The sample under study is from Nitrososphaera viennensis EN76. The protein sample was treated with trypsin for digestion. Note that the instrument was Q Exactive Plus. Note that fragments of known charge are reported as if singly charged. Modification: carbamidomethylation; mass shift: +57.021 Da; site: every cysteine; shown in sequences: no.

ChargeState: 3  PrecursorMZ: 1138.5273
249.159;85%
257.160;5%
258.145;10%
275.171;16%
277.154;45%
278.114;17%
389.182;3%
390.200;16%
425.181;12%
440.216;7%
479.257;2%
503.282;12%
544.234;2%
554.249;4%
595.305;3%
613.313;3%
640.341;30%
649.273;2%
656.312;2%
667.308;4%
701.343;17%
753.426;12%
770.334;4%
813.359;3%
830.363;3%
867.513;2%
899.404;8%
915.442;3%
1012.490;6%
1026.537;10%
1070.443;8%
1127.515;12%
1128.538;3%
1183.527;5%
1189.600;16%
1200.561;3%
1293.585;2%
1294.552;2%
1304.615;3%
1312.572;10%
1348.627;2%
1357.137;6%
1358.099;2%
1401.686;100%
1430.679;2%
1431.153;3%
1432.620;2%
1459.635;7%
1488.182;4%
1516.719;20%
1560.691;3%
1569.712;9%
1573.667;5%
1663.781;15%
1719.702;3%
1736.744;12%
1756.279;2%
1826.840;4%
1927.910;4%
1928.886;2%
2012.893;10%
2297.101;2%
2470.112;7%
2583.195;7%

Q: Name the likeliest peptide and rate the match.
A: YIYNFELANDDKTYFDPDYCIIHLDQK
Probability: 99%

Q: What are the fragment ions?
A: 1401.69 y11+; 249.16 a2+; 277.15 b2+; 640.34 y5+; 1516.72 y12+; 278.11 YN internal; 1189.60 y9+; 275.17 y2+; 390.20 y3+; 1663.78 y13+; 753.43 y6+; 425.18 YNF internal; 503.28 y4+; 258.15 y2-NH3+; 2012.89 b16+; 1026.54 y8+; 1569.71 b13-H2O+; 440.22 b3+; 1357.14 y22++; 257.16 y2-H2O+; 1826.84 y14+; 1927.91 y15+; 1560.69 y25-NH3++; 595.31 y9++; 1304.62 y10+; 830.36 b6+; 813.36 b6-NH3+; 1128.54 b9+; 1200.56 y19++; 1430.68 y23++; 1348.63 y22-NH3++

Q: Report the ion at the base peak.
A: For m/z 1401.686, the assignment is y11+: the last 11 residues (PDYCIIHLDQK), charge 1+.